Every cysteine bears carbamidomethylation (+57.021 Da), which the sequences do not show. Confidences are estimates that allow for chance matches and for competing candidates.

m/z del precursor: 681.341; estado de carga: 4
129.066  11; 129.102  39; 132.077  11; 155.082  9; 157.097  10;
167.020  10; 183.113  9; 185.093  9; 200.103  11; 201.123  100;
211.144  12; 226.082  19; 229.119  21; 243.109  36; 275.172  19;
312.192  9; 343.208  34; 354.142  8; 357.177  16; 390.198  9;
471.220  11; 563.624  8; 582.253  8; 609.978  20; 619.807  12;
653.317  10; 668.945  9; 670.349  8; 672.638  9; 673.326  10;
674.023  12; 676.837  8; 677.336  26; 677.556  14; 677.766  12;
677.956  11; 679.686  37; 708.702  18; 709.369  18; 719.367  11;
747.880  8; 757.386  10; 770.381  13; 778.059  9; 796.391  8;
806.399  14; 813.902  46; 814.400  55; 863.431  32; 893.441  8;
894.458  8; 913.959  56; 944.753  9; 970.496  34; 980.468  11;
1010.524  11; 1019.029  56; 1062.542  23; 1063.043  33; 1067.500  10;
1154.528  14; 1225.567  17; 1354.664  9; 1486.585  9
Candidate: DLQNQSPLTVSSVKASSSSSNSKDGAK (confident, 99%)
Modified residues: none
Molecular formula: C110H188N34O46
Share of listed intensity explained: 72%
Bond coverage: 20 of 26
Protein: HECT-type E3 ubiquitin transferase (LOC113492745, A0A7E5VD20)
Taxon: Trichoplusia ni
Order not shown by the fragments: D1-L2, S12-V13, N21-K23, G25-K27
Assigned peaks:
201.12,a2
913.96,y19++
1019.03,y21++
814.40,y17++ isotope
813.90,y17++
129.10,y1-H2O
679.69,y21+++
243.11,QN internal
970.50,y20++
1063.04,y22++ isotope
863.43,y18++
677.34,y14++
1062.54,y22++
229.12,b2
275.17,y3
708.70,y22+++
1225.57,y13
357.18,b3
1154.53,y12
806.40,y8
770.38,y16++
211.14,PL internal
129.07,GA internal
719.37,y7
980.47,y10
471.22,b4
1010.52,y21-NH3++
157.10,SP-CO internal
1067.50,y11
390.20,y4
312.19,PLT internal
185.09,SP internal
893.44,y9
676.84,p-H2O++++
582.25,b5-NH3

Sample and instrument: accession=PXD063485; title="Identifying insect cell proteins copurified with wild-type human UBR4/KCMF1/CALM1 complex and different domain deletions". Sampled organism(s): Trichoplusia ni. Sample details: strain: High Five cells; material: purified recombinant human UBR4/KCMF1/CALM1 complex with copurified insect proteins; extract: HisTrap affinity and size-exclusion purification. The protein sample was treated with Asp-N for digestion. The instrument was Orbitrap Exploris 480, and the fragmentation method was HCD.